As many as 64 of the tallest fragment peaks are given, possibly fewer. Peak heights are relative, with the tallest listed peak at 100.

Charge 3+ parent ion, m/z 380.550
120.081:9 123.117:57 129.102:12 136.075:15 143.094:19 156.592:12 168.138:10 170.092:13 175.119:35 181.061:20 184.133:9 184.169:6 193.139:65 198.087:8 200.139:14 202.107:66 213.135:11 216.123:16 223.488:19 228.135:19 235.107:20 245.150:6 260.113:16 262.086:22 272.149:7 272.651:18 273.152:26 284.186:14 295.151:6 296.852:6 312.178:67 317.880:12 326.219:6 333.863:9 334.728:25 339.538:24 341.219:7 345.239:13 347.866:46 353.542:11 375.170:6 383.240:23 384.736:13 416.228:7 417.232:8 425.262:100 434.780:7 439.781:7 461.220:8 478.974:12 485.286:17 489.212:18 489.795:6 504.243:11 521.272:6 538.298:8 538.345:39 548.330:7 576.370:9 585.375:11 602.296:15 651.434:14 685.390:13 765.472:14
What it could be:
  NM(ox)LNLLIHR: 0.99
PTMs: oxidation on M2
Molecular formula: C49H86N16O13S
Bond coverage: 7 of 8
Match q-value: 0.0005
From protein: Pre-mRNA-processing-splicing factor 8 (PRPF8, Q6P2Q9)
Residues: 502-510
Organism: Homo sapiens
Measured neutral mass: 1138.628 Da
Stretches of unproven order: N1-M2
Annotation:
120.081 9 none
123.117 57 none
129.102 12 none
136.075 15 none
143.094 19 none
156.592 12 y2++
168.138 10 none
170.092 13 none
175.119 35 y1
181.061 20 none
184.133 9 none
184.169 6 none
193.139 65 none
198.087 8 b2-CH4SO
200.139 14 none
202.107 66 none
213.135 11 y3++
216.123 16 none
223.488 19 none
228.135 19 none
235.107 20 none
245.150 6 none
260.113 16 none
262.086 22 b2
272.149 7 none
272.651 18 none
273.152 26 none
284.186 14 none
295.151 6 y2-NH3
296.852 6 none
312.178 67 y2
317.880 12 none
326.219 6 y5++
333.863 9 none
334.728 25 none
339.538 24 none
341.219 7 internal-LNL
345.239 13 none
347.866 46 none
353.542 11 none
375.170 6 b3
383.240 23 y6++
384.736 13 none
416.228 7 none
417.232 8 none
425.262 100 y3
434.780 7 none
439.781 7 y7++
461.220 8 a4
478.974 12 none
485.286 17 none
489.212 18 b4
489.795 6 none
504.243 11 none
521.272 6 none
538.298 8 b5-CH4SO
538.345 39 y4
548.330 7 none
576.370 9 none
585.375 11 none
602.296 15 b5
651.434 14 y5
685.390 13 none
765.472 14 y6

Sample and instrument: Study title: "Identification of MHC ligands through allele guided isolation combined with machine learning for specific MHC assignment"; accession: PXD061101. Taxonomy: Homo sapiens. Sample details: strain: LP-1; material: cell line MHC class I immunopeptides; extract: 35% acetonitrile C18 elution. The analysis was done without digesting the sample with a protease. How were the spectra acquired? On Q Exactive, using HCD.